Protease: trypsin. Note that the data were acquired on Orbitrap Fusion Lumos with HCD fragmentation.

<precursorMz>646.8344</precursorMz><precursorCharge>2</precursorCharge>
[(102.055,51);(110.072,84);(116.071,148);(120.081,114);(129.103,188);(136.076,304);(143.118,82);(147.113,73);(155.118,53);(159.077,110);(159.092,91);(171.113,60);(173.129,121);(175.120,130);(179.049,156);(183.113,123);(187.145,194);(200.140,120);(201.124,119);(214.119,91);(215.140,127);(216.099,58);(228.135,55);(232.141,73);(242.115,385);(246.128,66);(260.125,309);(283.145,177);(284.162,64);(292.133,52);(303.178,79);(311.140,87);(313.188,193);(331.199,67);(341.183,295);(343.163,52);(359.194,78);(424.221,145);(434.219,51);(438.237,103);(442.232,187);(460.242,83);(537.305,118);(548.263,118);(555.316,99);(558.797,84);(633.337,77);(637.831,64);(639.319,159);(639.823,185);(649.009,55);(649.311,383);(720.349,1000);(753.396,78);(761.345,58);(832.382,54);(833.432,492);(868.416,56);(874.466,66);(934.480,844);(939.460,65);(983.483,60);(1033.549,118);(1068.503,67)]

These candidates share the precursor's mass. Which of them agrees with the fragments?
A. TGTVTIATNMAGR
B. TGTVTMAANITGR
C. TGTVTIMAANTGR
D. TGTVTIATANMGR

Candidate A, TGTVTIATNMAGR. Matched b and y fragment ions: 14 for A, 9 for B, 10 for C and 12 for D.

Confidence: 99%
Fragment assignments: y7 (720.349) | y9 (934.480) | y8 (833.432) | b3-18 (242.115) | y6 (649.311) | b3 (260.125) | b4-18 (341.183) | TI-28 internal (187.145) | b5-18 (442.232) | y1 (175.120) | TI internal (215.140) | TV-18 internal (183.113) | TV-28 internal (173.129) | TV internal (201.124) | y5 (548.263) | y10 (1033.549) | b2 (159.077) | b6-18 (555.316) | y11-18^2 (558.797) | b5 (460.242) | y3 (303.178) | b4 (359.194) | y2 (232.141) | a4 (331.199) | precursor-18^2 (637.831) | TN internal (216.099) | y4 (434.219)